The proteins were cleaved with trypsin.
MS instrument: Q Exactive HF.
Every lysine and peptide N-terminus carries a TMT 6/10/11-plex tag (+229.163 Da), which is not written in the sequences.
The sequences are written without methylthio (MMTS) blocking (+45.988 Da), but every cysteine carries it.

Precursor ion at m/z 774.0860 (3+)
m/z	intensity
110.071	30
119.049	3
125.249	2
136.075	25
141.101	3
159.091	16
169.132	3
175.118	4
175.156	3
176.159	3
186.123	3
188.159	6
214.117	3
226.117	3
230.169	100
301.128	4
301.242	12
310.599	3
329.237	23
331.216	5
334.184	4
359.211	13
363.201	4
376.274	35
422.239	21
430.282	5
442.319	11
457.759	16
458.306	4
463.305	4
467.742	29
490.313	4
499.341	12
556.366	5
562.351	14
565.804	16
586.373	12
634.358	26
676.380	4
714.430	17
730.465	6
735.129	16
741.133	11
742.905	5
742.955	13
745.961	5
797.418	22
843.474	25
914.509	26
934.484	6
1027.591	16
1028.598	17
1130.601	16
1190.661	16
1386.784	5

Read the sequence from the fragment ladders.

At charge 3+, a precursor m/z of 774.0860 gives a neutral mass of 2319.236 Da.

From the C-terminus, the y series, with water plus one proton (19.018) as its origin:
y1 376.274: +357.256 = K(+229.16)
y3 634.358: +258.084 = maybe E + E
y4 797.418: +163.060 = Y
y5 934.484: +137.066 = H
y7 1130.601: +196.117 = tentatively P + V, order unknown
From the end of the y ladder to the whole peptide (MH+): 1189.64 = a stretch of undetermined residues

b ions, from the N-terminus, starting at a proton (1.007):
b1 329.237: +328.230 = V with the terminal +229.16
b2 442.319: +113.082 = L/I
b3 499.341: +57.022 = G
b4 586.373: +87.032 = S
b5 714.430: +128.057 = Q
b6 843.474: +129.044 = E
b7 914.509: +71.035 = A
b8 1027.591: +113.082 = L/I
b9 1190.661: +163.070 = Y
b11 1386.784: +196.123 = tentatively P + V, order unknown

Combined: VLGSQEALY[196.123 Da]HY[258.084 Da]K. These steps give only the mass of each gap. L = Leu or Ile.

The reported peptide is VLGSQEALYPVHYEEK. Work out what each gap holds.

196.123 Da is PV, whose residues add up to 196.121.
258.084 Da is EE, whose residues add up to 258.085.
The whole peptide comes to 2319.252 Da, against 2319.236 measured.

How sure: almost certain, 99%
Ions assigned: imm H at 110.071, imm Y at 136.075, cleaved tag at 230.169, internal-HY at 301.128, a1 at 301.242, b1 at 329.237, internal-PVH at 334.184, y1 at 376.274, b2 at 442.319, y5++ at 467.742, b3 at 499.341, y7++ at 565.804, b4 at 586.373, y3 at 634.358, b5 at 714.430, y4 at 797.418, b6 at 843.474, b7 at 914.509, y5 at 934.484, b8 at 1027.591, b8 iso1 at 1028.598, y7 at 1130.601, b9 at 1190.661, b11 at 1386.784